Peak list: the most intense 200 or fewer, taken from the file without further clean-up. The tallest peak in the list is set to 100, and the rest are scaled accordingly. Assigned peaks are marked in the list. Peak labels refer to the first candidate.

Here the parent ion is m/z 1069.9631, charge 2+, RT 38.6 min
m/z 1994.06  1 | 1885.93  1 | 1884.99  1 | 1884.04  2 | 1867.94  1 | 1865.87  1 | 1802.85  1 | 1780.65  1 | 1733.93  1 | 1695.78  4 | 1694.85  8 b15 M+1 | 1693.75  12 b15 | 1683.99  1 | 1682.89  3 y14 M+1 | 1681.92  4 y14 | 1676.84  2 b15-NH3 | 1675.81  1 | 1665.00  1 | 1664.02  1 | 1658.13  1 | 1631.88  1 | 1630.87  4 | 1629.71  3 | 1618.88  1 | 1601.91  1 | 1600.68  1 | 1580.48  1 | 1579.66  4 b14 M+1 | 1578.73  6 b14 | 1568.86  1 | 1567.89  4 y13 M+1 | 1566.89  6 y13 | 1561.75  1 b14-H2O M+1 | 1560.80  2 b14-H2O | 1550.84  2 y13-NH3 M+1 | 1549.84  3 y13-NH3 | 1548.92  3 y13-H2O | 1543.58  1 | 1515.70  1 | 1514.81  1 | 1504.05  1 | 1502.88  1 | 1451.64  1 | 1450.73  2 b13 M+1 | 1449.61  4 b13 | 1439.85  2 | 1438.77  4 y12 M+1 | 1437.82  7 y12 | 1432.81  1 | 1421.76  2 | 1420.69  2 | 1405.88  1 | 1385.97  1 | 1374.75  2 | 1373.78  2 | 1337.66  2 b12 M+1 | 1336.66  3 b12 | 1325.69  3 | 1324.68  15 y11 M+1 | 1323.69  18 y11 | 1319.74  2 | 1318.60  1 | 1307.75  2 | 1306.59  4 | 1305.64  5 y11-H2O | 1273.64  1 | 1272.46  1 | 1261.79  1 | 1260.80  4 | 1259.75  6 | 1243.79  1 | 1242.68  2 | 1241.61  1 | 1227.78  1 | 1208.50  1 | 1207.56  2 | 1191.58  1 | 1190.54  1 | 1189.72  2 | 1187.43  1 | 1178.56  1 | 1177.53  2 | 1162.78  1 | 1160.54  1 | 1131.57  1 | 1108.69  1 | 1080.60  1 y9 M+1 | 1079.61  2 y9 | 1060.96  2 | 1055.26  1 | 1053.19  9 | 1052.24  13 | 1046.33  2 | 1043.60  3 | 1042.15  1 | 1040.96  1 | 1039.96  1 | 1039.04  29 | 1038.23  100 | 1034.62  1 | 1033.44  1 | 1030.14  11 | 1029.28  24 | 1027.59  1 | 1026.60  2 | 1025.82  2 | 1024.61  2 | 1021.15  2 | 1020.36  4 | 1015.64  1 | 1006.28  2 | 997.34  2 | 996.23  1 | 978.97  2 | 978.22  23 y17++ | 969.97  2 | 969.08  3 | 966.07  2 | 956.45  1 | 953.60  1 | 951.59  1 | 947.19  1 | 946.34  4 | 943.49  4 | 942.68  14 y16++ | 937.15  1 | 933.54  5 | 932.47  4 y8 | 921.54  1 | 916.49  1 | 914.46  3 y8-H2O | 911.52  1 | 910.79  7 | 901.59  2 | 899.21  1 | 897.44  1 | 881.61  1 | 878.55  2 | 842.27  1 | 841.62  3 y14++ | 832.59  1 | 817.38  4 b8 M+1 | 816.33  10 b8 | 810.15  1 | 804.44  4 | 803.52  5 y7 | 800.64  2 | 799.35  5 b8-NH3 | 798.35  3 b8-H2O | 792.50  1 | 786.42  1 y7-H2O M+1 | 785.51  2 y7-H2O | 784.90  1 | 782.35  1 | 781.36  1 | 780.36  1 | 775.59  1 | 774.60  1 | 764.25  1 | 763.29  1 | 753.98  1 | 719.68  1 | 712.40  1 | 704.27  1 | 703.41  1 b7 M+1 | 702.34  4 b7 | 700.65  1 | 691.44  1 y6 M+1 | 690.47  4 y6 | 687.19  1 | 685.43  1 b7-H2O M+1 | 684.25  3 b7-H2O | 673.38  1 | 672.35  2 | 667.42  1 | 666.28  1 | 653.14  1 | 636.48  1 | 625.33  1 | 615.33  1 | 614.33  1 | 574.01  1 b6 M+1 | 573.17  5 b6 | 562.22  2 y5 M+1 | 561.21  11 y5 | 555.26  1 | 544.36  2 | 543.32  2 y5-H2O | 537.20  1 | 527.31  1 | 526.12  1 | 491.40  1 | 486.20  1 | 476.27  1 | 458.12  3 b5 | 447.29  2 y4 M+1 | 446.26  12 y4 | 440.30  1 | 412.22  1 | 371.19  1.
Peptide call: SPASDDENPM[Oxidation]FELEN[Deamidated]GNKK
Probability: 95%
Mods: oxidation on M10 and deamidation on N15 | Elemental formula: C88H135N23O37S | Theoretical neutral mass: 2137.9110 Da | Precursor mass error: +0.3 ppm | Backbone bonds with an ion: 12 of 18 | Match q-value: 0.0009 | Protein: (R)-2-hydroxy-4-methylpentanoate CoA-transferase (hadA, Q5U921) | Taxon: Clostridioides difficile

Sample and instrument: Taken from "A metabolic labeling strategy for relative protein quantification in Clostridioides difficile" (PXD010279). In terms of species, the sample is from Clostridioides difficile 630. Sample conditions: strain: 630Δerm; material: cells; extract: cytosolic protein fraction; medium: brain heart infusion (BHI) complex medium; time: late exponential phase; internal standard: 15N-labelled cells grown on 15N-CDCM. Enzyme: trypsin. Measured on LTQ Orbitrap Velos (CID). Low-resolution MS/MS; allow 0.5 m/z on fragment masses.